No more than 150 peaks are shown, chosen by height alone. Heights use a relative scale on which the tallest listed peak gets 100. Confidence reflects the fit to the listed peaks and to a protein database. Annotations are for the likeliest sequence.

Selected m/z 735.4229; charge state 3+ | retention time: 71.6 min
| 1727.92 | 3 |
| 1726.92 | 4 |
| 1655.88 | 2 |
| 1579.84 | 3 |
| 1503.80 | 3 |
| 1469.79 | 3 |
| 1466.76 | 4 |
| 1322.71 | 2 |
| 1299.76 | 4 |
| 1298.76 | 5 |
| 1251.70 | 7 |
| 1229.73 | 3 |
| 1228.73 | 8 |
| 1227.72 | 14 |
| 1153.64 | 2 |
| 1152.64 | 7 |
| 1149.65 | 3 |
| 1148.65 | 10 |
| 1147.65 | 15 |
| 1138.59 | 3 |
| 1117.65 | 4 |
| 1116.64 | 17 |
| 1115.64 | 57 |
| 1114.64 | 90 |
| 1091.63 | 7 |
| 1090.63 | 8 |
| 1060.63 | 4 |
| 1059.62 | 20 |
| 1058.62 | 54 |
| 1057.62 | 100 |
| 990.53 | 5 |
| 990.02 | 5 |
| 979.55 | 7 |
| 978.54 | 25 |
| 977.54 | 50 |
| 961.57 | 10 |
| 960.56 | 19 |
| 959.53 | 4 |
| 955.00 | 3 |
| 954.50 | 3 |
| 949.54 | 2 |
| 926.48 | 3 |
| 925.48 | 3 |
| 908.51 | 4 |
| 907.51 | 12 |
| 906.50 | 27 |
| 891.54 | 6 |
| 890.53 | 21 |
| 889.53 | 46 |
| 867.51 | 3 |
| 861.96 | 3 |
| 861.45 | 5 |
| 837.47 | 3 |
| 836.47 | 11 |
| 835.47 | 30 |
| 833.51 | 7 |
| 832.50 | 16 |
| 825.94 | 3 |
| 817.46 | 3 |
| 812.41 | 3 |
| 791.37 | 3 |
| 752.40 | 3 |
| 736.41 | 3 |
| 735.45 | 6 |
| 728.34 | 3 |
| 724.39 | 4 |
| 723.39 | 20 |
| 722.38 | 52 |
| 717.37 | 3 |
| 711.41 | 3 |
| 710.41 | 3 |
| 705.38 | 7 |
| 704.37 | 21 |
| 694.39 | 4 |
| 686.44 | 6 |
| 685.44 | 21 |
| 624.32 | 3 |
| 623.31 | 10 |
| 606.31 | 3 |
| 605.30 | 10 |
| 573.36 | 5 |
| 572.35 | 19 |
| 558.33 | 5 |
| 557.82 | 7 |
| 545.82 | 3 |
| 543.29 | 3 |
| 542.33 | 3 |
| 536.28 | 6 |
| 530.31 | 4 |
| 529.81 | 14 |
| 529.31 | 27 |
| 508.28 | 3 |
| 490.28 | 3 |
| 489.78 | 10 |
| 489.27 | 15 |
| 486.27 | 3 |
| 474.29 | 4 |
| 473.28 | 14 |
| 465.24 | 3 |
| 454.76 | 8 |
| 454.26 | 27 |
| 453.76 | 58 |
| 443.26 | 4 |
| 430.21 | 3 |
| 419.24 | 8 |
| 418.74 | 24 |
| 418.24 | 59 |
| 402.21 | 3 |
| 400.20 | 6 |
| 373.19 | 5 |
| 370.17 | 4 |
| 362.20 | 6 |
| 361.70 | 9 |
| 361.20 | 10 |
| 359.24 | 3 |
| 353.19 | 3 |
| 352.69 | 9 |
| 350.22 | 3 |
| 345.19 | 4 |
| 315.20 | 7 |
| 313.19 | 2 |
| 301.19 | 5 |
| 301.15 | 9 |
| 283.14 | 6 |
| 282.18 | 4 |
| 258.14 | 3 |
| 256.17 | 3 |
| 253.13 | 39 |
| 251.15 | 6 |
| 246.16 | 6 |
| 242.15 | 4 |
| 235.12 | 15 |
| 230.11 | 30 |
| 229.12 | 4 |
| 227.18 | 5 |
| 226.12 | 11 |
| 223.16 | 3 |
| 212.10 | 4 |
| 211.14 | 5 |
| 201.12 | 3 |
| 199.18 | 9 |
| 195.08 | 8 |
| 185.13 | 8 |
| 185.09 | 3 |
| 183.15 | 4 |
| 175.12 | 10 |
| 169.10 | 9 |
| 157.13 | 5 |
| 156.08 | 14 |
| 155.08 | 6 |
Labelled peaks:
ion	m/z
y1 +R	175.12
y2 +A	246.16
y3 +I	359.24
y4 +N	473.28
y5 +V	572.35
y6 +L	685.44
y7 +F	832.50
y8 +G	889.53
y9 +A	960.56
y10 +P	1057.62
y10^2	529.31
y11 +G	1114.64
y11^2	557.82
y12 +L	1227.72
y13 +A	1298.76
b2 +HL	251.15
b3 +V	350.22
b4 +D	465.24
b5 +A	536.28
b6 +S	623.31
b7 +V	722.38
b7^2	361.70
b8 +L	835.47
b8^2	418.24
b9 +A	906.50
b9^2	453.76
b10 +A	977.54
b10^2	489.27
b11 +L	1090.63
b11^2	545.82
b12 +G	1147.65
b6-H2O	605.30
b7-H2O	704.37
b7-H2O^2	352.69
b8-H2O	817.46
b10-H2O	959.53
a2	223.16
a7	694.39
a10	949.54
internal-GP	155.08
internal-LA-CO	157.13
internal-PA	169.10
internal-LA	185.13
internal-GPA	226.12
internal-ALG	242.15
internal-LAA	256.17
internal-ASV	258.14
internal-GPAG	283.14
internal-AALG	313.19
internal-PAGF	373.19
internal-PAGFL	486.27
b7-H2O^2 isotope	353.19
b7^2 isotope	362.20
b8^2 isotope	418.74
b8^2 2nd isotope	419.24
b9^2 isotope	454.26
b9^2 2nd isotope	454.76
y4 isotope	474.29
b10^2 isotope	489.78
b10^2 2nd isotope	490.28
y10^2 isotope	529.81
y10^2 2nd isotope	530.31
y11^2 isotope	558.33
y5 isotope	573.36
b6-H2O isotope	606.31
b6 isotope	624.32
y6 isotope	686.44
b7-H2O isotope	705.38
b7 isotope	723.39
b7 2nd isotope	724.39
y7 isotope	833.51
b8 isotope	836.47
b8 2nd isotope	837.47
y8 isotope	890.53
y8 2nd isotope	891.54
b9 isotope	907.51
b9 2nd isotope	908.51
y9 isotope	961.57
b10 isotope	978.54
b10 2nd isotope	979.55
y10 isotope	1058.62
y10 2nd isotope	1059.62
y10 3rd isotope	1060.63
b11 isotope	1091.63
y11 isotope	1115.64
y11 2nd isotope	1116.64
y11 3rd isotope	1117.65
b12 isotope	1148.65
b12 2nd isotope	1149.65
y12 isotope	1228.73
y12 2nd isotope	1229.73
y13 isotope	1299.76
Peptide call: HLVDASVLAALGPAGFLVNIAR - confident
Mods: none
Elemental formula: C101H166N28O27
Backbone bonds with an ion: 20 of 21
Source protein: 2-hydroxyacid dehydrogenase (H16_B2561, Q0JY31)
Residues: 209-230
Species: Cupriavidus necator
Neutral mass: 2203.247 Da
Residues the ladder does not order: H1-L2

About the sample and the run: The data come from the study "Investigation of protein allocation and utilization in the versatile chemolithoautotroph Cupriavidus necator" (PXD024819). The biological source of the sample is Cupriavidus necator H16. Conditions of this sample: strain: H16 (DSM 428); genome: GCA_000009285.2; material: whole cells; setting: chemostat steady state; medium: minimal medium, ammonium limitation (fructose carbon source); dilution rate: 0.25 per hour. The proteins had been digested by trypsin. Acquisition: HCD on Q Exactive HF.